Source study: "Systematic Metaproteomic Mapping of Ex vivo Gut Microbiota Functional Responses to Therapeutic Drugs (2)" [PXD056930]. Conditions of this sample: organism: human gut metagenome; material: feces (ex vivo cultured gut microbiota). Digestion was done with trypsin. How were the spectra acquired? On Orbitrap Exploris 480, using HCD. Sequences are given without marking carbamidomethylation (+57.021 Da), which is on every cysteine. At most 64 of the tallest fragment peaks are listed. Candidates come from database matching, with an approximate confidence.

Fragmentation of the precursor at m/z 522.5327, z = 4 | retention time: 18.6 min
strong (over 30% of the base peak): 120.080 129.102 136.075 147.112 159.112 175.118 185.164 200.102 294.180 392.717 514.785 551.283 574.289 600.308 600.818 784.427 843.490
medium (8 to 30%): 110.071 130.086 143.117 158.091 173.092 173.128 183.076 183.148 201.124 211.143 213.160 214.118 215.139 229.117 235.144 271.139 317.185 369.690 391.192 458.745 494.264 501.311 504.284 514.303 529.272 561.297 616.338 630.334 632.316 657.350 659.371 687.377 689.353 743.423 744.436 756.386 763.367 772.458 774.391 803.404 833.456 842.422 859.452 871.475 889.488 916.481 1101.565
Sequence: VTKENTTIVGGAGDKDAIAAR (prob. 99%)
Calculated mass: 2086.1018 Da | Mass error: -0.1 ppm | Explained intensity: 28% | Bonds covered: 11 of 20 | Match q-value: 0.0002 | Neutral mass: 2086.102 Da
Assignments: y12++ at 551.283; y1 at 175.118; y13++ at 600.818; y6 at 616.338; y5 at 501.311; b2 at 201.124; a2 at 173.128; y9 at 916.481; y9++ at 458.745; y8 at 859.452; int. VGG at 214.118; y7 at 744.436; y8-NH3 at 842.422; y10++ at 494.264; y12 at 1101.565; y1-NH3 at 158.091; b7 at 774.391; b7-H2O at 756.386; y14++ at 657.350